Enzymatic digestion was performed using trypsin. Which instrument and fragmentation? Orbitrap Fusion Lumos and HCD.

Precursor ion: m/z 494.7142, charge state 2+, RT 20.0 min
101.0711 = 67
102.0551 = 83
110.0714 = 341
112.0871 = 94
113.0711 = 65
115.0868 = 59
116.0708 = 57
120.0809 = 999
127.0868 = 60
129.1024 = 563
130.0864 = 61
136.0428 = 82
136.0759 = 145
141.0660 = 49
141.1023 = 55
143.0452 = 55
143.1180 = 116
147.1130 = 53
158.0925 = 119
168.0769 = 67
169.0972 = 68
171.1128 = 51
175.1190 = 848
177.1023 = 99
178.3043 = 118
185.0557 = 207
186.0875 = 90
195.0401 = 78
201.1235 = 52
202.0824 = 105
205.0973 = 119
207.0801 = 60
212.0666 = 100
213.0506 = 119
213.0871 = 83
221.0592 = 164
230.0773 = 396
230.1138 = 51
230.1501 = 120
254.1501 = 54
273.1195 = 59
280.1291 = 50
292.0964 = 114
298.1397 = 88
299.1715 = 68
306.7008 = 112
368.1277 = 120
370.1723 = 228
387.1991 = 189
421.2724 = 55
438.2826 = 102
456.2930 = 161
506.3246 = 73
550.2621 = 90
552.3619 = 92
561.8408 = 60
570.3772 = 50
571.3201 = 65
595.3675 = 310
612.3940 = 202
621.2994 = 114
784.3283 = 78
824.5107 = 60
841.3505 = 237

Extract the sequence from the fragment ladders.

For precursor m/z 494.7142 and charge 2+: neutral mass 987.414 Da.

Starting from water plus a proton (19.018), the y series reads from the C-terminus:
y1 175.1190: +156.1012 = R
y3 387.1991: +212.0801 = tentatively D + P, order unknown
y4 550.2621: +163.0630 = Y
y5 621.2994: +71.0373 = A
y6 784.3283: +163.0289 = M(+31.99)
y7 841.3505: +57.0222 = G
What is left from the last y ion to MH+: 147.07 = F

b ladder, starting at 1.007 for a proton, read from the N-terminus:
b2 205.0973: +204.0900 = tentatively F + G, order unknown
b3 368.1277: +163.0304 = M(+31.99)

Together the steps give FGM(+31.99)AY<212.0801>R, with each open stretch written as its mass.

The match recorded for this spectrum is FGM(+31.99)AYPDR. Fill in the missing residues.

212.0801 = PD (calculated 212.080)
The whole peptide comes to 987.412 Da, against 987.414 measured.

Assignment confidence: 90%
Explained peaks:
| m/z | ion |
|---|---|
| 112.09 | R-NH3 immonium |
| 120.08 | F immonium |
| 136.08 | Y immonium |
| 158.09 | y1-NH3 |
| 175.12 | y1 |
| 177.10 | a2 |
| 205.10 | b2 |
| 273.12 | y2-NH3 |
| 292.10 | internal GM(+31.99)A |
| 368.13 | b3 |
| 370.17 | y3-NH3 |
| 387.20 | y3 |
| 550.26 | y4 |
| 621.30 | y5 |
| 784.33 | y6 |
| 841.35 | y7 |